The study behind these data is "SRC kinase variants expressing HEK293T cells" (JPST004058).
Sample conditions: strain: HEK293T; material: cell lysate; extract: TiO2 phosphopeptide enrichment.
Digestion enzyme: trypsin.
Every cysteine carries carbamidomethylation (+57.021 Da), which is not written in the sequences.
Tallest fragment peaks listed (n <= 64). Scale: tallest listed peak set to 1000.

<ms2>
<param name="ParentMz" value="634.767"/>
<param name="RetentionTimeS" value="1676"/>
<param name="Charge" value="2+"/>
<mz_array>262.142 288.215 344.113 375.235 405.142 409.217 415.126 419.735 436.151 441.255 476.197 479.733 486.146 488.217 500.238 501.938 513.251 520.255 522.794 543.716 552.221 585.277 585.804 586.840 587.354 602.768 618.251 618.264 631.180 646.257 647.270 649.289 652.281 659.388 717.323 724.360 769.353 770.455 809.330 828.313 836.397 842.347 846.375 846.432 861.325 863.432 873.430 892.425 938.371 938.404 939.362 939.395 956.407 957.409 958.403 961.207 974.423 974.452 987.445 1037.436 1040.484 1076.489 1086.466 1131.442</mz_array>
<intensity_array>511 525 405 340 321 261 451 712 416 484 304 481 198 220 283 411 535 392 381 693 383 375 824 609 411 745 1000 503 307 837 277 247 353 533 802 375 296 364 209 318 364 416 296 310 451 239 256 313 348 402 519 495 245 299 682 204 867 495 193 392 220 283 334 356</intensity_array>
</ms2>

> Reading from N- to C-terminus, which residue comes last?
K, that is, lysine.

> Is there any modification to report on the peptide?
Yes, it bears oxidation on M2 and phosphorylation on Y6.

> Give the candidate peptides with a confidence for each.
FM(ox)QEVY(ph)LDK, probability 0.99

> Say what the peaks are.
262.142: y(2), 488.217: b(4)-CH4SO, 552.221: b(4), 602.768: precursor-CH4SO^2, 618.251: y(4), 717.323: y(5), 846.375: y(6), 956.407: y(7)-H2O, 957.409: y(7)-NH3, 974.423: y(7)

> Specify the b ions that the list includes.
b4.

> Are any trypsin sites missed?
It has none.

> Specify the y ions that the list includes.
y2, y4, y5, y6 and y7.

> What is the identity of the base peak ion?
The annotation at m/z 618.251 is y(4), which stands for the last 4 residues (YLDK), charge 1+.